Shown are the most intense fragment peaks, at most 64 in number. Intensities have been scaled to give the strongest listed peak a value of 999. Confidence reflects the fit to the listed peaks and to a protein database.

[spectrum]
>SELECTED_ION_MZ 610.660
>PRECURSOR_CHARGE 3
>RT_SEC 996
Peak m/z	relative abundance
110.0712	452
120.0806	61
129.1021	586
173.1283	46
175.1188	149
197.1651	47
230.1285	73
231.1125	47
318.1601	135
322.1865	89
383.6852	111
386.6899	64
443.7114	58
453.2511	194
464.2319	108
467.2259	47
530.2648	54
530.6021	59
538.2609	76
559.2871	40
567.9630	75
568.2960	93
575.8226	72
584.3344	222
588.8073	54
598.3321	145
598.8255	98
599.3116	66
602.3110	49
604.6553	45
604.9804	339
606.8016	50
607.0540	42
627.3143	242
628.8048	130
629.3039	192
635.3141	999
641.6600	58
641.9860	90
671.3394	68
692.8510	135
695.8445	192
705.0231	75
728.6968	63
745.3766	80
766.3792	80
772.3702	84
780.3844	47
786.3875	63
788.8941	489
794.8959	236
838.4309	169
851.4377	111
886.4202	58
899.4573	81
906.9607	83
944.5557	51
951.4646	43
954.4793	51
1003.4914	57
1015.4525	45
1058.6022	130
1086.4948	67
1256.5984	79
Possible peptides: {"KLGFKGLAENHPAYER": "very high, 99%"}
Calculated monoisotopic mass: 1828.9584 Da | Explained intensity: 53% | Backbone bonds with an ion: 13 of 15 | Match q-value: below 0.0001 | From protein: Transcriptional regulator, MarR family with acetyltransferase activity (Amuc_0834, B2UQD2) | Taxon: Akkermansia muciniphila | Neutral mass: 1828.958 Da | Order not fixed by the main ion series: G6-L7, Y14-E15
Peak labels: 175.1188 [y1+]; 467.2259 [y3+]; 538.2609 [y4+]; 635.3141 [y5+]; 318.1601 [y5++]; 772.3702 [y6+]; 386.6899 [y6++]; 886.4202 [y7+]; 443.7114 [y7++]; 1015.4525 [y8+]; 1086.4948 [y9+]; 1256.5984 [y11+]; 628.8048 [y11++]; 692.8510 [y12++]; 766.3792 [y13++]; 794.8959 [y14++]; 530.2648 [y14+++]; 851.4377 [y15++]; 567.9630 [y15+++]; 944.5557 [b9+]; 1058.6022 [b10+]; 598.3321 [b11++]; 786.3875 [y14-NH3++]; 604.6553 [parent-H2O+++]; 604.9804 [parent-NH3+++]; 110.0712 [Imm-H]; 120.0806 [Imm-F]; 530.6021 [y14+++ isotope]; 568.2960 [y15+++ isotope]; 629.3039 [y11++ isotope]

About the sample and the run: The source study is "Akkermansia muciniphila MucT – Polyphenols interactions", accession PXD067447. The sample analysed here came from Akkermansia muciniphila ATCC BAA-835. Sample details: strain: MucT (ATCC BAA-835); material: cells; medium: basal medium; treatment: vehicle control; time: 21 h. The sample was digested using trypsin. Spectra were acquired by HCD fragmentation; the instrument was Orbitrap Exploris 480.